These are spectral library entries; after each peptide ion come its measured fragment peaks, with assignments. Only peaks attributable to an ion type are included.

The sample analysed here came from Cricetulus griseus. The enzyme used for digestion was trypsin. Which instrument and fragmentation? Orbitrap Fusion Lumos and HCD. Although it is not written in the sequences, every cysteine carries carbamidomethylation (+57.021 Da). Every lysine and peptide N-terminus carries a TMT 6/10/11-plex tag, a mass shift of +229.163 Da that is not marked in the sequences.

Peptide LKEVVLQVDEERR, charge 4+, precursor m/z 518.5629
166.114	37	y2++
175.119	38	y1
230.171	38	intact tag
230.635	27	y3++
286.152	14	y4-H2O++
295.157	55	y4++
343.255	6	b1
350.761	6	b2++
415.282	58	b3++
443.237	7	y3-NH3
464.816	85	b4++
514.351	100	b5++
522.777	6	y8++
570.893	51	b6++
572.280	10	y4-NH3
589.306	9	y4
634.922	31	b7++
687.307	20	y5-NH3
704.333	9	y5
741.969	17	b9++
786.375	14	y6-NH3
803.402	6	y6
914.435	9	y7-NH3
1027.519	7	y8-NH3
1027.692	8	b5
Chance of being right: 99%

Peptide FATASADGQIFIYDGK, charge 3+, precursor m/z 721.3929
120.081	25	imm. F
136.076	13	imm. Y
186.087	12	internal-GQ
230.170	83	intact tag
233.165	21	internal-IF-CO
261.160	9	internal-IF
266.150	10	y3-NH3++
274.104	13	internal-SAD
301.115	10	internal-DGQ
376.277	46	y1
377.240	16	b1
433.298	100	y2
448.276	20	b2
548.326	53	y3
620.362	57	b4
689.383	26	b5-H2O
707.394	47	b5
711.389	95	y4
760.421	14	b6-H2O
778.433	50	b6
824.473	34	y5
893.459	48	b7
950.481	24	b8
971.542	31	y6
1050.544	18	a9
1078.539	83	b9
Chance of being right: 99%

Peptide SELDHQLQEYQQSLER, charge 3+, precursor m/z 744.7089
136.076	4	imm. Y
158.092	2	y1-NH3
175.119	16	y1
214.155	2	internal-QL-CO
230.170	11	intact tag
242.150	3	internal-QL
253.093	2	internal-DH
257.124	2	internal-QQ
258.108	3	internal-QE
266.125	4	internal-HQ
292.129	3	internal-YQ
304.162	2	y2
353.183	2	internal-LQE-H2O
371.193	2	internal-LQE
403.161	3	internal-QEY-H2O
406.211	23	b5++
417.245	3	y3
418.249	3	a2
420.187	2	internal-YQQ
421.171	3	internal-QEY
446.244	11	b2
461.235	7	b6-H2O++
470.240	36	b6++
504.275	10	y4
518.270	2	b7-NH3++
526.783	8	b7++
531.333	3	a3
559.328	7	b3
590.811	4	b8++
615.310	4	y5-NH3
632.335	7	y5
655.332	2	b9++
674.355	100	b4
760.394	7	y6
783.419	5	a5
793.403	4	b5-H2O
811.414	25	b5
923.458	20	y7
939.473	4	b6
1034.488	5	y8-H2O
1052.500	20	y8
1162.549	4	y9-H2O
1163.536	11	y9-NH3
1180.558	22	y9
1293.643	22	y10
1404.679	4	y11-NH3
1421.699	3	y11
Chance of being right: 99%

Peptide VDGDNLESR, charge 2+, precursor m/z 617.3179
158.092	15	y1-NH3
175.119	38	y1
230.170	100	intact tag
245.124	8	y2-NH3
262.151	69	y2
301.244	15	a1
329.239	12	b1
444.265	31	b2
501.287	7	b3
730.357	34	b5
790.370	27	y7
815.447	9	a6
843.439	11	b6
905.397	11	y8
Chance of being right: 99%

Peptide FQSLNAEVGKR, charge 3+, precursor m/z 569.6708
120.081	13	imm. F
175.119	30	y1
230.170	100	intact tag
336.224	6	y4-NH3++
344.738	62	y4++
349.245	15	a1
377.239	25	b1
415.287	8	internal-GK
444.777	6	y6++
501.800	6	y7++
505.298	26	b2
514.354	6	internal-VGK
558.341	8	y8++
563.667	6	parent-H2O+++
563.996	11	parent-NH3+++
572.372	37	y3-NH3
574.320	10	b3-H2O
589.399	9	y3
592.330	52	b3
601.857	19	y9++
656.881	7	y10-H2O++
657.374	15	y10-NH3++
665.887	37	y10++
671.441	20	y4-NH3
677.419	8	a4
688.467	12	y4
705.414	28	b4
800.484	11	y5-NH3
817.510	8	y5
819.457	38	b5
871.520	7	y6-NH3
888.547	13	y6
890.494	23	b6
985.563	12	y7-NH3
991.542	7	a7
1002.590	23	y7
1019.537	33	b7
1115.673	9	y8
1185.679	7	y9-NH3
1202.706	23	y9
1330.764	6	y10
Chance of being right: 99%